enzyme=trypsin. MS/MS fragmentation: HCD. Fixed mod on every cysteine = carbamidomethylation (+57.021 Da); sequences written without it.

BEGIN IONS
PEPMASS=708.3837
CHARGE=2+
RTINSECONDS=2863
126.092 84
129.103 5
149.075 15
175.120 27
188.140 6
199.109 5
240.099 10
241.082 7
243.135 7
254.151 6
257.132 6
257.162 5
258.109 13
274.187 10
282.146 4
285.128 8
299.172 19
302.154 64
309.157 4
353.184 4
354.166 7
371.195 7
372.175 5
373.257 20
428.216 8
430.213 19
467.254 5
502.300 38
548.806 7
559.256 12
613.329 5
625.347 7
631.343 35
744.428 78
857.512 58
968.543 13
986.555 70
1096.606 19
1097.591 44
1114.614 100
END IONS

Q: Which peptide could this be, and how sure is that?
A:
1) [Acetyl]-MKQEILEEVVR: 98%

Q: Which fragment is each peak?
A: y1 (175.120); int. QE-H2O (240.099); int. EI (243.135); y2-NH3 (257.162); int. QE (258.109); y2 (274.187); b2-NH3 (285.128); b2 (302.154); int. QEI-H2O (353.184); int. LEE-H2O (354.166); int. QEI (371.195); int. LEE (372.175); y3 (373.257); b3 (430.213); y4 (502.300); y9-H2O++ (548.806); b4 (559.256); y5-H2O (613.329); y5 (631.343); y6 (744.428); y7 (857.512); y8-H2O (968.543); y8 (986.555); y9-H2O (1096.606); y9-NH3 (1097.591); y9 (1114.614)

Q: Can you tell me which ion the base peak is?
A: The peak at m/z 1114.614 is the ion y9, which here means the last 9 residues (QEILEEVVR), charge 1+.